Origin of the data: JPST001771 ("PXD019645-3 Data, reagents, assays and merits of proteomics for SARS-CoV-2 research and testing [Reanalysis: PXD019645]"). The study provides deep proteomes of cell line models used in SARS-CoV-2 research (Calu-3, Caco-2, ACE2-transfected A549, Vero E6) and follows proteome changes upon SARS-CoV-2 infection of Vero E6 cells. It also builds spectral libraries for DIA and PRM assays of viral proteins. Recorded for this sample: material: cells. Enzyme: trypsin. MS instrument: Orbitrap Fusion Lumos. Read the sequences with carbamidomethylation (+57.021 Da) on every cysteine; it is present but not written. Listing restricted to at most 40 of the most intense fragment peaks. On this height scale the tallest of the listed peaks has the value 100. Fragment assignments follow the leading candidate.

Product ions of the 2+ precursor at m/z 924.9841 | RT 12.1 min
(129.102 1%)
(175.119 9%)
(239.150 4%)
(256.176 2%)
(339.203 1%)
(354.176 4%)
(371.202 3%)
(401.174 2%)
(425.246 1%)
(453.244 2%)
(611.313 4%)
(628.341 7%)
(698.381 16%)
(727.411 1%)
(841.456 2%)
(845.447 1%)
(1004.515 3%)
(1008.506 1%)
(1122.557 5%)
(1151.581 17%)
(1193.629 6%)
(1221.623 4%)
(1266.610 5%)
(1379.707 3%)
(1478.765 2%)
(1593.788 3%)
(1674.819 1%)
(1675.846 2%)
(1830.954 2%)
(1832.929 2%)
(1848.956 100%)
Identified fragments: 175.119 (y1), 239.150 (b2-NH3), 256.176 (b2), 339.203 (int PIQ), 354.176 (b3-NH3), 371.202 (b3), 401.174 (y3-NH3), 453.244 (b4-NH3), 611.313 (b10++), 628.341 (y5), 698.381 (b6), 727.411 (y6), 841.456 (y7), 845.447 (b7), 1004.515 (y8), 1008.506 (b8), 1122.557 (b9), 1151.581 (y9), 1193.629 (a10), 1221.623 (b10), 1266.610 (y10), 1478.765 (y12), 1593.788 (y13), 1848.956 (parent)
Peptide candidates:
1) VRDVLDFYNVPIQDR (very high, 99%)
Modifications: none
Formula: C83H129N23O25
Precursor mass error: +0.4 ppm
Matched intensity: 95%
Cleavages seen: 9 of 14
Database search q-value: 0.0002
Precursor neutral mass: 1847.954 Da